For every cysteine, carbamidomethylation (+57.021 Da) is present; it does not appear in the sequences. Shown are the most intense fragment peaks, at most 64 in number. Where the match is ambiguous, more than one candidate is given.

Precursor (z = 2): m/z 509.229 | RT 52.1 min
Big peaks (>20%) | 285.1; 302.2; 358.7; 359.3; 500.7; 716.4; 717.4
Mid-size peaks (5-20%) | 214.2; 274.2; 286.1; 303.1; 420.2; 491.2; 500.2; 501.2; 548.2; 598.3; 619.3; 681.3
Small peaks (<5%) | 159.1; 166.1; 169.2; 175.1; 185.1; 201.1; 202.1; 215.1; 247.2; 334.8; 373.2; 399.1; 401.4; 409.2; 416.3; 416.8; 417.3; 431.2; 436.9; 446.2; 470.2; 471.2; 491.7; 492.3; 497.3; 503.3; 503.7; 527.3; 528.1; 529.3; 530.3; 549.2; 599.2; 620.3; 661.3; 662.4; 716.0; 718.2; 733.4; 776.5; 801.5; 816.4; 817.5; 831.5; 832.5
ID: WDPAGAGGMR
Conf.: 99%
Mods: none
Elemental formula: C43H64N14O13S
Intensity explained: 67%
Cleavages seen: 6 of 9
From protein: RRM domain-containing protein (AB1Y20_001594, A0AB34KE32)
Species: Prymnesium parvum
Measured neutral mass: 1016.443 Da
Order not fixed by the main ion series: W1-D2, G7-M9
Ion assignments: 358.7 y8++ | 716.4 y8+ | 302.2 b2+ | 500.7 prec-H2O++ | 717.4 y8+ isotope | 501.2 prec-NH3++ | 548.2 y6+ | 420.2 y4+ | 491.2 y5+ | 619.3 y7+ | 274.2 a2+ | 598.3 b6+ | 470.2 b4+ | 175.1 y1+ | 399.1 b3+ | 549.2 y6+ isotope | 527.3 b5+ | 599.2 b6+ isotope | 471.2 b4+ isotope

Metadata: Organism of origin: Prymnesium parvum. Recorded for this sample: strain: 12B1; material: lyophilized cell pellet; extract: tryptic peptides (urea/SDS lysate). Proteolysis: trypsin. Note that the data were acquired on Orbitrap Fusion with CID fragmentation. The fragment scans are low resolution (about ±0.5 m/z).